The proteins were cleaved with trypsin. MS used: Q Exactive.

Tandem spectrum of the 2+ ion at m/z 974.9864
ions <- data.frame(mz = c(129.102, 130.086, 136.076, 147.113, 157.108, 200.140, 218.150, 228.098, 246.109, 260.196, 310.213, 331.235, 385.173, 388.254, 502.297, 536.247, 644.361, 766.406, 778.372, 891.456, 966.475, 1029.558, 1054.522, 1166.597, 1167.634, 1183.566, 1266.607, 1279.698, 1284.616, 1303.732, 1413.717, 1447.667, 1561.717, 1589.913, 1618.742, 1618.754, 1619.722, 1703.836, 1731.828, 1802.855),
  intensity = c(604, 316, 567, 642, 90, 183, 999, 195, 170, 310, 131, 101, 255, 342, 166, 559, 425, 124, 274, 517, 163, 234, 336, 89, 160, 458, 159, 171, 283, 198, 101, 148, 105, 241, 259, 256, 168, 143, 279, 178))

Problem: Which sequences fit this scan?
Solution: RTYDEILYETYNGIAK, probability 99%

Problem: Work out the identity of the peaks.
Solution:
  147.113 y1
  218.150 y2
  331.235 y3
  388.254 y4
  502.297 y5
  766.406 y7
  1413.717 y12
  536.247 b4
  778.372 b6
  891.456 b7
  1054.522 b8
  1183.566 b9
  1284.616 b10
  1447.667 b11
  1561.717 b12
  1618.742 b13
  1731.828 b14
  1802.855 b15
  129.102 y1-H2O
  130.086 y1-NH3
  200.140 y2-H2O
  1266.607 b10-H2O
  1703.836 a14
  966.475 precursor-NH3++
  136.076 imm Y

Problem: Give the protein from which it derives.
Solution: 1,4-dihydroxy-2-naphthoyl-CoA synthase (menB, P23966), residues 8 to 23.

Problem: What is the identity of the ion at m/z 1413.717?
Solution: m/z 1413.717, ion y12, the last 12 residues (EILYETYNGIAK), charge 1+.

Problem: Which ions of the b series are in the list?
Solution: b4, b6, b7, b8, b9, b10, b11, b12, b13, b14 and b15.

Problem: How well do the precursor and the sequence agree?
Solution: The calculated m/z is 974.9862, so the error is +0.2 ppm.